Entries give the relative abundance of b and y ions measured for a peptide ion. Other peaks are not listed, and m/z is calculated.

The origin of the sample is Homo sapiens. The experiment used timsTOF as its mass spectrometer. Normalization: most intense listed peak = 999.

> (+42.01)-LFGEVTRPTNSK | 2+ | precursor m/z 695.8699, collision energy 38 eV
360.19:493 b3;489.23:999 b4;546.29:617 y5;803.44:87 y7;845.45:203 b7
902.51:792 y8;1031.55:299 y9;1088.57:378 y10

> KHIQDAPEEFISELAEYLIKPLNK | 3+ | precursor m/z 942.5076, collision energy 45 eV
261.16:817 y2;379.25:870 b3;471.29:999 y4;594.85:902 y10^2;598.29:892 b10^2
599.39:634 y5;622.33:935 b5;762.87:666 b13^2;790.42:129 b7;825.56:97 y7
1018.55:945 y17^2;1117.66:247 y9;1188.70:494 y10;1195.57:269 b10;1224.14:344 y21^2
1308.66:107 b11;1524.73:204 b13

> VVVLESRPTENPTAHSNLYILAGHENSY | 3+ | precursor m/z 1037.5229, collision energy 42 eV
298.21:755 b3;706.28:999 y6;777.32:946 y7;890.40:308 y8;943.96:617 y17^2
973.01:988 b18^2;1003.48:468 y9;1166.55:563 y10;1286.11:765 y23^2;1493.80:372 b14

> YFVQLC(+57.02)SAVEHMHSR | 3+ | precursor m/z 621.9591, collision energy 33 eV
311.14:583 b2;334.16:524 y5^2;399.21:594 y3;410.21:841 b3;448.21:663 y7^2
483.73:673 y8^2;527.25:841 y9^2;530.25:445 y4;538.27:504 b4;607.26:930 y10^2
663.81:821 y11^2;667.31:999 y5;727.84:237 y12^2;777.37:534 y13^2;796.35:534 y6
850.90:663 y14^2;895.42:841 y7;898.41:732 b7;966.46:435 y8;1053.49:287 y9
1213.52:455 y10

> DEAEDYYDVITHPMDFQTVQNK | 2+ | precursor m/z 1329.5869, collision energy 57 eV
316.11:999 b3;560.18:659 b5;723.25:488 b6;886.31:443 b7;1100.41:760 b9
1207.58:136 y10;1213.49:261 b10;1314.54:431 b11;1344.64:114 y11;1558.77:500 y13

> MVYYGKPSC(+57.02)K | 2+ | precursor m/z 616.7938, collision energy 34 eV
231.12:561 b2;307.14:267 y2;394.18:205 y3;394.18:209 b3;491.23:999 y4
557.24:194 b4;614.26:213 b5;619.32:228 y5;676.34:531 y6;839.41:604 y7
839.41:453 b7;1002.47:705 y8;1101.54:232 y9

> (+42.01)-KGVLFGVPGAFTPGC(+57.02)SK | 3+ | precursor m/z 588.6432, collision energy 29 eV
325.15:496 y6^2;394.18:433 y3;511.24:475 y10^2;548.25:377 y5;649.30:622 y6
796.37:370 y7;867.40:203 y8;924.42:999 y9;1021.48:196 y10

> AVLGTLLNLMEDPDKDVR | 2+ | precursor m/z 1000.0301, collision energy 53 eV
274.19:580 y2;284.20:462 b3;389.21:293 y3;517.31:56 y4;555.35:999 b6
729.39:456 y6;782.48:362 b8;844.42:244 y7;895.56:187 b9;973.46:269 y8
1104.50:219 y9;1217.58:425 y10;1270.67:912 b12;1331.63:325 y11

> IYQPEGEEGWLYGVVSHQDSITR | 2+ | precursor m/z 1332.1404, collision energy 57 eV
476.28:439 y4;631.31:280 b5;719.37:597 y6;856.43:804 y7;943.46:999 y8
1141.60:110 y10;1189.52:487 b10;1465.66:414 b12;1474.76:256 y13

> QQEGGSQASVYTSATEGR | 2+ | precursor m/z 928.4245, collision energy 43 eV
361.18:398 y3;443.19:796 b4;462.23:390 y4;500.21:300 b5;620.30:171 y6
715.30:366 b7;721.35:544 y7;786.34:179 b8;884.41:999 y8;983.48:357 y9
1070.51:171 y10;1141.55:73 y11;1470.68:227 y15;1599.72:227 y16

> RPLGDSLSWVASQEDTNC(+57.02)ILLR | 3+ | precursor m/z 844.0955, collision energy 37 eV
288.20:392 y2;370.21:480 b7^2;401.29:449 y3;413.72:727 b8^2;506.76:360 b9^2
514.37:329 y4;539.29:550 b5;556.30:544 b10^2;591.82:512 b11^2;626.33:474 b6
635.33:607 b12^2;674.40:310 y5;674.83:341 y11^2;699.36:392 b13^2;710.35:480 y12^2
739.41:379 b7;763.88:658 b14^2;788.44:367 y6;826.44:506 b8;852.92:538 y14^2
871.92:645 b16^2;889.49:316 y7;1004.52:999 y8;1008.96:519 b18^2;1012.52:234 b9
1111.59:316 b10;1133.56:379 y9;1182.63:234 b11;1261.62:247 y10;1269.66:929 b12
1348.65:322 y11;1419.69:107 y12

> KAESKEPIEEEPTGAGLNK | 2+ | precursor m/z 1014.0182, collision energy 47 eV
431.26:660 y4;660.37:830 y7;673.35:762 b6;757.42:711 y8;1015.51:999 y10

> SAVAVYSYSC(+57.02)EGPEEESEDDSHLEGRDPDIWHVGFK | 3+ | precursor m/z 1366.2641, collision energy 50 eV
258.14:232 b3;329.18:942 b4;428.25:999 b5;587.33:218 y5;773.41:341 y6
946.97:180 y16^2;1004.49:114 y17^2;1426.72:331 y12